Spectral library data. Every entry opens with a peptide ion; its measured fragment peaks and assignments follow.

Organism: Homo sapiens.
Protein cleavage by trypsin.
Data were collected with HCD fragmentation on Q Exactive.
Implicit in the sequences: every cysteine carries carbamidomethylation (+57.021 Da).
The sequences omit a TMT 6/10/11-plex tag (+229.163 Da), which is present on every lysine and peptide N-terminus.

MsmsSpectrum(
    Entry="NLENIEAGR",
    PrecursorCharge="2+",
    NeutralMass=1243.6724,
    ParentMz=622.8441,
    peak_list=[(101.071,11),(102.055,11,"E immonium"),(110.071,59),(120.081,9),(136.076,20),(149.762,8),(149.769,8),(149.780,15),(149.789,16),(155.081,8),(156.077,10),(158.092,26,"y1-NH3"),(171.076,10),(173.092,9),(173.149,9),(175.119,97,"y1"),(178.186,100),(178.193,35),(188.159,9),(205.738,8),(208.036,8),(214.856,9),(215.114,11,"y2-NH3"),(227.114,11),(228.135,9),(230.170,99,"tag ion"),(232.141,10,"y2"),(240.134,8),(244.093,10),(248.181,69),(276.167,9),(286.150,13,"y3-NH3"),(303.177,32,"y3"),(304.162,19),(305.856,8),(327.110,8),(327.147,9),(344.213,32,"b1"),(357.177,11,"int LEN"),(376.276,24),(457.298,17,"b2"),(513.360,15),(579.841,18),(586.339,32,"b3"),(600.346,34),(613.838,12,"p-H2O++"),(614.328,30,"p-NH3++"),(629.351,19),(644.351,16),(645.350,28),(659.347,36,"y6"),(700.383,83,"b4"),(712.418,9),(715.450,17),(744.379,23),(788.390,11,"y7"),(813.467,36,"b5"),(843.426,12),(859.965,10),(901.474,13,"y8"),(942.511,29,"b6"),(1015.521,14),(1086.554,47),(1089.565,57)]
)
Chance of being right: 0.99

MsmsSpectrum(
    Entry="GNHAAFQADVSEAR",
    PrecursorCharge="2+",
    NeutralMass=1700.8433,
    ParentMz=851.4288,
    peak_list=[(110.071,6,"H immonium"),(116.071,4),(138.055,36),(158.093,8,"y1-NH3"),(158.136,5),(159.133,6),(168.066,7),(175.119,40,"y1"),(176.160,4),(178.188,100),(204.087,4),(229.130,12,"y2-NH3"),(230.170,28,"tag ion"),(246.149,4),(246.156,50,"y2"),(248.180,10),(252.109,5,"int NH"),(276.135,8,"int FQ"),(287.192,17,"b1"),(297.120,6),(304.218,6),(305.169,8),(315.131,8,"int QAD"),(340.689,20),(347.171,6,"int AFQ"),(373.241,16,"a2"),(391.423,5),(400.227,5),(401.235,41,"b2"),(422.734,4),(445.205,6,"y4-NH3"),(451.205,6),(462.233,12,"y4"),(478.253,14,"b7++"),(510.300,41,"a3"),(513.772,7,"b8++"),(538.295,52,"b3"),(561.300,75,"y5"),(562.772,13,"b9-NH3++"),(571.284,36,"b9++"),(581.336,13,"a4"),(609.332,36,"b4"),(652.374,8,"a5"),(655.329,7,"b11-H2O++"),(680.370,23,"b5"),(747.365,9,"y7"),(799.441,9,"a6"),(827.437,19,"b6"),(842.425,8,"p-H2O++"),(842.918,16,"p-NH3++"),(875.424,11,"y8"),(927.502,6,"a7"),(955.497,17,"b7"),(1022.493,16,"y9"),(1093.529,36,"y10"),(1123.551,5,"b9-H2O"),(1141.560,17,"b9"),(1164.567,30,"y11"),(1299.275,6),(1301.624,11,"y12"),(1472.688,9),(1526.690,8),(1543.727,27),(1546.736,20)]
)
Chance of being right: 0.99

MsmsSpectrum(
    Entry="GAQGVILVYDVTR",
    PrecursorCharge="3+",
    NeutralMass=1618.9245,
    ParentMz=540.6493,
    peak_list=[(120.081,6),(136.076,13,"Y immonium"),(144.077,4),(158.092,4,"y1-NH3"),(174.059,6),(175.119,23,"y1"),(178.183,7),(178.190,50),(185.165,13,"int VI-CO"),(187.108,9),(199.180,8,"int IL-CO"),(213.160,6,"int VI"),(225.196,7),(227.176,5,"int IL"),(230.170,12,"tag ion"),(243.648,5),(248.181,3),(259.140,14,"y2-NH3"),(263.139,3,"int VY"),(272.159,4),(276.167,5,"y2"),(279.097,8,"int YD"),(287.193,3,"b1"),(289.086,8),(307.695,6),(321.693,5),(327.266,6),(330.234,4,"a2"),(358.209,3,"y3-NH3"),(358.230,9,"b2"),(375.235,39,"y3"),(375.255,6),(376.277,12),(378.166,14,"int VYD"),(378.234,3),(388.152,4),(414.292,3),(439.200,4),(450.126,3),(479.214,4,"int YDVT"),(486.288,21,"b3"),(490.262,16,"y4"),(504.371,4),(515.316,6,"a4"),(527.377,5),(530.352,6),(543.310,100,"b4"),(574.321,3),(614.383,34,"a5"),(642.378,92,"b5"),(651.440,5),(653.326,44,"y5"),(677.419,6),(684.388,3),(694.445,4),(727.466,6,"a6"),(741.472,7),(752.395,33,"y6"),(755.462,48,"b6"),(865.478,24,"y7"),(866.481,28),(868.546,8,"b7"),(978.563,7,"y8"),(979.566,14)]
)
Chance of being right: 0.99

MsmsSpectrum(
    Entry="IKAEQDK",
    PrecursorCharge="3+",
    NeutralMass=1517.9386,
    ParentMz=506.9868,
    peak_list=[(110.071,3),(159.133,3),(173.149,4),(175.119,6),(176.159,4),(178.190,10),(188.160,4),(230.170,49,"tag ion"),(230.177,5),(248.181,7),(315.260,7,"a1"),(336.762,3),(343.255,8,"b1"),(350.760,6,"b2++"),(365.239,5),(367.230,4),(372.282,4),(376.277,24,"y1"),(386.279,4,"b3++"),(420.993,3),(436.803,8),(450.801,12,"b4++"),(465.277,3),(474.794,4),(475.270,44),(485.325,3),(491.304,7,"y2"),(500.833,4),(500.985,5,"p-H2O+++"),(501.313,6,"p-NH3+++"),(514.831,5,"b5++"),(532.366,3),(542.388,4),(572.344,25,"b6++"),(581.349,17),(588.855,17,"y6++"),(619.363,10,"y3"),(645.398,15),(646.455,7),(666.403,3),(671.914,4),(672.404,15),(673.908,7),(680.918,100),(682.918,66),(742.471,4),(748.406,6,"y4"),(775.422,3),(791.406,4),(792.405,4),(819.444,11,"y5"),(854.551,5),(857.558,4),(985.557,5),(986.549,6),(989.562,4),(1018.579,4),(1131.661,3),(1185.673,4),(1192.693,3),(1202.699,26),(1204.691,11),(1208.715,3),(1210.711,11)]
)
Chance of being right: 0.99